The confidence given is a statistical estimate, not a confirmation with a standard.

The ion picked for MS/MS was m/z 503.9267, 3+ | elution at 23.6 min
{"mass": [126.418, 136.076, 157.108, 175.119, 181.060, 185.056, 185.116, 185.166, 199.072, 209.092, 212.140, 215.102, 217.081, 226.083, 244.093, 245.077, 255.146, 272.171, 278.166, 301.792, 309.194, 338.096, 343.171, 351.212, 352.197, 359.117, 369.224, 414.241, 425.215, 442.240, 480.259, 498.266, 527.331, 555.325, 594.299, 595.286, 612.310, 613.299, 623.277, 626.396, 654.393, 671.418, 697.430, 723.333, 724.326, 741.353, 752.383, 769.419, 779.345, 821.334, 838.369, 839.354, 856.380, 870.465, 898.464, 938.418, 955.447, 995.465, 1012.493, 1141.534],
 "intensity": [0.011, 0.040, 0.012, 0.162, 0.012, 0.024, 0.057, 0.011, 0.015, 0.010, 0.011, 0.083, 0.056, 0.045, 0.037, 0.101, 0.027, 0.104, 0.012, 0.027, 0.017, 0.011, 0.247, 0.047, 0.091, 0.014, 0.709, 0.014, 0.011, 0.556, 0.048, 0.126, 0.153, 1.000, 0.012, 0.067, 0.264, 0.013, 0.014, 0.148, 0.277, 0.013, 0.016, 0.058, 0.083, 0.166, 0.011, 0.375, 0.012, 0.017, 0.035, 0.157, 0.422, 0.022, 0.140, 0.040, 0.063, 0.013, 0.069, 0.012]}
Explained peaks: {"175.12": "y1", "272.17": "y2", "369.22": "y3", "185.12": "y3++", "498.27": "y4", "612.31": "y5", "741.35": "y6", "856.38": "y7", "955.45": "y8", "343.17": "b3", "442.24": "b4", "555.33": "b5", "278.17": "b5++", "654.39": "b6", "769.42": "b7", "898.46": "b8", "157.11": "y1-H2O", "255.15": "y2-NH3", "351.21": "y3-H2O", "352.20": "y3-NH3", "480.26": "y4-H2O", "594.30": "y5-H2O", "595.29": "y5-NH3", "724.33": "y6-NH3", "838.37": "y7-H2O", "839.35": "y7-NH3", "938.42": "y8-NH3", "425.22": "b4-NH3", "527.33": "a5", "626.40": "a6", "870.47": "a8", "215.10": "DV internal", "217.08": "DE-CO internal", "226.08": "EN-H2O internal", "244.09": "EN internal", "245.08": "DE internal", "359.12": "DEN internal"}
Suggested sequence: RADVLVDENEPPR
Certainty: near certain
Modifications: none | Formula: C63H104N20O23 | Precursor mass error: -0.0 ppm | Share of listed intensity explained: 93% | Cleavages seen: 10 of 12 | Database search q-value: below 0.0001 | Precursor neutral mass: 1508.758 Da | Order not fixed by the main ion series: R1-D3

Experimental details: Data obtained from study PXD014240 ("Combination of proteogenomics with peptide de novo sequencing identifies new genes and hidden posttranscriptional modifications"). This sample is of Sordaria macrospora origin. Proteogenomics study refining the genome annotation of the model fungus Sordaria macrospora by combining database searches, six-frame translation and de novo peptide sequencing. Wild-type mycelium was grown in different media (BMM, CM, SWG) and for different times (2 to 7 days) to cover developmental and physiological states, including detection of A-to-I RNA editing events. The sample: strain: R19027 (wild type); genotype: wild type; genome: PRJNA391581; material: mycelium; time: 7 days; medium: BMM liquid medium; method: trypsin digestion, pH 8. Digest: trypsin.